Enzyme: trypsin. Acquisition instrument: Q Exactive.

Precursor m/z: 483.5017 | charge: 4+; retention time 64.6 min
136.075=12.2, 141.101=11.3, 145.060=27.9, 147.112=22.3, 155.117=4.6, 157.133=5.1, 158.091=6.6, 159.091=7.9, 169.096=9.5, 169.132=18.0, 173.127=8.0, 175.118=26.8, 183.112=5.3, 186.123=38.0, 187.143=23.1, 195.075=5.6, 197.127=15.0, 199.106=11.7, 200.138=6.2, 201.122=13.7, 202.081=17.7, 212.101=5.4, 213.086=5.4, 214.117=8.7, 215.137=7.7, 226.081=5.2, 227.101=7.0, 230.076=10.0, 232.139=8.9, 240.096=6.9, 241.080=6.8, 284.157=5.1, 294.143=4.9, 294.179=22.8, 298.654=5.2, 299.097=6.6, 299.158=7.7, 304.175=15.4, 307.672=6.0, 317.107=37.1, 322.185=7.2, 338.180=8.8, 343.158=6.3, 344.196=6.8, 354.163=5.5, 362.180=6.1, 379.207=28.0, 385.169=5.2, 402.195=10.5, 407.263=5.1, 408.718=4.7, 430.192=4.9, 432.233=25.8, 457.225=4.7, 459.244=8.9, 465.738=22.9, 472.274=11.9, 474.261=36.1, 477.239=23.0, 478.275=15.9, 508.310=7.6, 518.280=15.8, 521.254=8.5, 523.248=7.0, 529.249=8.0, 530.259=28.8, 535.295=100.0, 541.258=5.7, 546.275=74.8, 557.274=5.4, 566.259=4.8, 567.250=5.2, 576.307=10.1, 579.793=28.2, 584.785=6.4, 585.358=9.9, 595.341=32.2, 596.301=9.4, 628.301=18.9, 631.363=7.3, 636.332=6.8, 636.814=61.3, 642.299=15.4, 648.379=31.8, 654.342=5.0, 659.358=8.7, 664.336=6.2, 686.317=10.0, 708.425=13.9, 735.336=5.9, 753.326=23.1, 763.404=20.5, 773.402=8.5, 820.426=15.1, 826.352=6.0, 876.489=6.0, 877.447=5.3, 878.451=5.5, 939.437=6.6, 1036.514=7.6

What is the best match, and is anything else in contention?
RFQNINVENIEENRR, probability 99%

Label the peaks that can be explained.
y1-NH3 at 158.091 | y1 at 175.118 | b2 at 304.175 | NVE internal at 343.158 | y6++ at 408.718 | b3 at 432.233 | y7-NH3++ at 457.225 | y7++ at 465.738 | a4 at 518.280 | y8-H2O++ at 521.254 | b4-NH3 at 529.249 | y8++ at 530.259 | b4 at 546.275 | y4-NH3 at 557.274 | y9++ at 579.793 | y10-NH3++ at 628.301 | a5 at 631.363 | y10++ at 636.814 | b5 at 659.358 | y5-NH3 at 686.317 | b6 at 773.402

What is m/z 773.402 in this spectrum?
m/z 773.402 is labelled b6, which refers to the first 6 residues (RFQNIN), charge 1+.

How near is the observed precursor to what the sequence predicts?
The mass error is +0.4 ppm, as the calculated m/z is 483.5015.

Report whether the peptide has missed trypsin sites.
The count is 2, after R1 and R14.